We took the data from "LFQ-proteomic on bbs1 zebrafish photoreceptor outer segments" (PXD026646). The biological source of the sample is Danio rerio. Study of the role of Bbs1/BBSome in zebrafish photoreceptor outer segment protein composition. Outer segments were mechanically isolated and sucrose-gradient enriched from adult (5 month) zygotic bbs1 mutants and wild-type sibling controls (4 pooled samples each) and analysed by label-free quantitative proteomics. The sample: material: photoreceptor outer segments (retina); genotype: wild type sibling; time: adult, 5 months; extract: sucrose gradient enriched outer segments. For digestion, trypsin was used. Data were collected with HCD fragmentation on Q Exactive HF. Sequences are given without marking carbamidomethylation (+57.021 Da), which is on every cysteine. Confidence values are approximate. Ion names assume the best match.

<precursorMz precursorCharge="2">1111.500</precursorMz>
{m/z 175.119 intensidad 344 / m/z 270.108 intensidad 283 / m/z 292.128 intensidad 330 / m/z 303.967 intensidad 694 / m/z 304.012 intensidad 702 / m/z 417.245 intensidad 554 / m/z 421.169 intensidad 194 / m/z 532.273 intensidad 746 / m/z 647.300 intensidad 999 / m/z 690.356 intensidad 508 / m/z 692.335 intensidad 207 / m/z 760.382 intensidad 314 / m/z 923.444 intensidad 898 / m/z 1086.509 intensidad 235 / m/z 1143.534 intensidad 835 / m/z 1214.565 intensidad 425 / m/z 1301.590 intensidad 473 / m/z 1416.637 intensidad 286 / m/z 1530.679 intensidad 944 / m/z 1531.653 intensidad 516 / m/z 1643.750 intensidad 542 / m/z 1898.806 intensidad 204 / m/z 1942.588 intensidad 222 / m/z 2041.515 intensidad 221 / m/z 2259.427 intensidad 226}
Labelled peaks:
175.119 → y(1) +R
417.245 → y(3) +LE
532.273 → y(4) +D
647.300 → y(5) +N(deam)
760.382 → y(6) +L
923.444 → y(7) +Y
1086.509 → y(8) +Y
1143.534 → y(9) +G
1214.565 → y(10) +A
1301.590 → y(11) +S
1416.637 → y(12) +D
1530.679 → y(13) +N
1643.750 → y(14) +L
270.108 → b(3)-H2O
292.128 → int YQ
421.169 → int EYQ
Rank 1: ASEYQLNDSAGYYLN(deam)DLER (firm)
Elemental formula: C96H140N24O37; Bond coverage: 13 of 18; From protein: Guanine nucleotide-binding protein (G protein), alpha transducing activity polypeptide 1 (gnat1, Q90WX6); Organism: Danio rerio; Measured neutral mass: 2220.985 Da